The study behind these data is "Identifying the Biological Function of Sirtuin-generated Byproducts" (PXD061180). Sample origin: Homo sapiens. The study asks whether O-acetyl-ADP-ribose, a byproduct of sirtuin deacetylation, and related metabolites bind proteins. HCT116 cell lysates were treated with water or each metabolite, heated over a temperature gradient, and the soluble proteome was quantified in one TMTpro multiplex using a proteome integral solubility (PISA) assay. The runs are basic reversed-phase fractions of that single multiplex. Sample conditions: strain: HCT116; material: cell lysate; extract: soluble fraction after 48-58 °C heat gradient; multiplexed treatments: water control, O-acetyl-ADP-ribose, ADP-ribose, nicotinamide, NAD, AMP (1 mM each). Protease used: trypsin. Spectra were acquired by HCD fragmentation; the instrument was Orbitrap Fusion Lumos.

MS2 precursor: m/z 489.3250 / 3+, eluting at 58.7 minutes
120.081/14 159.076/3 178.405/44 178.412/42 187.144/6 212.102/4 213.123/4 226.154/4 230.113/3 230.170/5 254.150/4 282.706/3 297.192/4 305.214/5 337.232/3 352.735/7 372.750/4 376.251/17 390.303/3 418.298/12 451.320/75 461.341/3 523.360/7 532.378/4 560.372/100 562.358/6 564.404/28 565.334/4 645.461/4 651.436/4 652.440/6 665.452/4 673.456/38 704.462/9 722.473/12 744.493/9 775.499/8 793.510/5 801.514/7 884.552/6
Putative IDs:
1. (+304.21)-ALAIAGTLK(+304.21) (prob. 0.99)
Calculated mass: 1464.9525 Da; Precursor error: +0.5 ppm; Bonds covered: 7 of 8; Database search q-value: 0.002; Measured neutral mass: 1464.953 Da; Peptide ends: one end was not made by the enzyme
Fragment matches: 560.37 = b3 | 451.32 = y1 | 673.46 = b4 | 564.40 = y2 | 376.25 = b1 | 722.47 = y4 | 744.49 = b5 | 704.46 = y4-H2O | 775.50 = y5-H2O | 801.51 = b6 | 352.74 = y4-H2O++ | 884.55 = b7-H2O | 305.21 = intact tag | 793.51 = y5 | 212.10 = internal AGT-H2O | 532.38 = a3 | 665.45 = y3 | 645.46 = a4 | 282.71 = y2++ | 159.08 = internal GT | 230.11 = internal AGT | 461.34 = a2